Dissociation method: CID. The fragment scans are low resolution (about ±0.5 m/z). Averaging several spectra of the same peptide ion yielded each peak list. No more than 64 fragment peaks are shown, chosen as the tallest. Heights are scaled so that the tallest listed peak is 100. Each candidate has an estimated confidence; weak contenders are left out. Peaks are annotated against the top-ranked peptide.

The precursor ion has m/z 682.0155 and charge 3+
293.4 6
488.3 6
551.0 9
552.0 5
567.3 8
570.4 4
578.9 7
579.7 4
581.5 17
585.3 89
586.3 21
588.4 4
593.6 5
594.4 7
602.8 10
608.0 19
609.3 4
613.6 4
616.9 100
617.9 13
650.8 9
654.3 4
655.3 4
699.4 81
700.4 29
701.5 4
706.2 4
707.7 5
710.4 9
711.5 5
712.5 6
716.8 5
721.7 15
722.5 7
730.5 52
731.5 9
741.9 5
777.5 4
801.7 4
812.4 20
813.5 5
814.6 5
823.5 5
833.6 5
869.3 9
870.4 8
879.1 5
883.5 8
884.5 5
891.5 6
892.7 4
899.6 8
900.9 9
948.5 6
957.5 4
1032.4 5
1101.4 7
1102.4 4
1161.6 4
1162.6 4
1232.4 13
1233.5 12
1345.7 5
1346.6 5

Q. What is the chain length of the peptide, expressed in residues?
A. Peptide length = 18 residues.

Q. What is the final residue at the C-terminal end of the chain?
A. Arginine, i.e. R.

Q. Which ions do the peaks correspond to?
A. 488.3 (y4), 585.3 (y5), 699.4 (y6), 812.4 (y7), 883.5 (y8), 588.4 (y10^2), 869.3 (b8), 1032.4 (b9), 1161.6 (b10), 581.5 (b10^2), 1232.4 (b11), 616.9 (b11^2), 1345.7 (b12), 730.5 (b13^2), 879.1 (b16^2), 567.3 (y5-H2O), 608.0 (b11-H2O^2), 721.7 (b13-H2O^2 or b13-NH3^2), 586.3 (y5+i), 700.4 (y6+i), 813.5 (y7+i), 884.5 (y8+i), 1233.5 (b11+i), 1346.6 (b12+i)

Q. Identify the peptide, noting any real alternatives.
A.
- MGPGLHYLYEAINPAELR	0.99

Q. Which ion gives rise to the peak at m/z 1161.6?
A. The ion b10 accounts for m/z 1161.6: the first 10 residues (MGPGLHYLYE), charge 1+.

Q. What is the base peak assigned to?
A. m/z: 616.9 | Ion: b11^2 | Description: the first 11 residues (MGPGLHYLYEA), charge 2+

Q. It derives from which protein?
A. HTH-type transcriptional regulator McbR (mcbR, P76114), residues 162 to 179.

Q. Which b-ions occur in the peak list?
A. b8, b9, b10, b11, b12, b13 and b16.